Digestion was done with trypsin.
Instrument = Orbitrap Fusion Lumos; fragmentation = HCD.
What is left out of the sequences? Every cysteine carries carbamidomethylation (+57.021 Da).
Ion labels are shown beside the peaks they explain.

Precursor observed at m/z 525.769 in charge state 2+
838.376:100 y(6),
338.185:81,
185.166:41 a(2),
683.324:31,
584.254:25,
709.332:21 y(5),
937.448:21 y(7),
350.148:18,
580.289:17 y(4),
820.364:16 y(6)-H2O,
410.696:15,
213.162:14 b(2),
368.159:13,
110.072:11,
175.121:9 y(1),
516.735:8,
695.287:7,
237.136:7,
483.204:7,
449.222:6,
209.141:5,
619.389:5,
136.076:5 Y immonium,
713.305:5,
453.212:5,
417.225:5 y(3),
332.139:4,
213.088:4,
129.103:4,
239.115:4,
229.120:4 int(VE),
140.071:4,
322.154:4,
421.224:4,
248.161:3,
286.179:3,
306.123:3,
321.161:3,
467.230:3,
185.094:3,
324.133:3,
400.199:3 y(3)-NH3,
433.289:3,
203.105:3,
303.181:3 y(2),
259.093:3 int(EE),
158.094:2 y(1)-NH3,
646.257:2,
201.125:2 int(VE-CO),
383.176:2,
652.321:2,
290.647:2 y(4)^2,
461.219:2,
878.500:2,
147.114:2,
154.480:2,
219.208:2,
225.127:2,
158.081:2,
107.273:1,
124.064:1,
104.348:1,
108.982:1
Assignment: IVEEYNQR
Match confidence: 99%
Also possible: none
Share of listed intensity explained: 45% | Cleavages seen: 7 of 7 | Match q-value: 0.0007 | Precursor neutral mass: 1049.523 Da
Further peaks fit a co-eluting peptide: ETHVMDYR (2+, m/z 525.74): y(2) 338.185, b(3) 368.159, y(3) 453.212, b(4) 467.230, y(4) 584.254, y(5) 683.324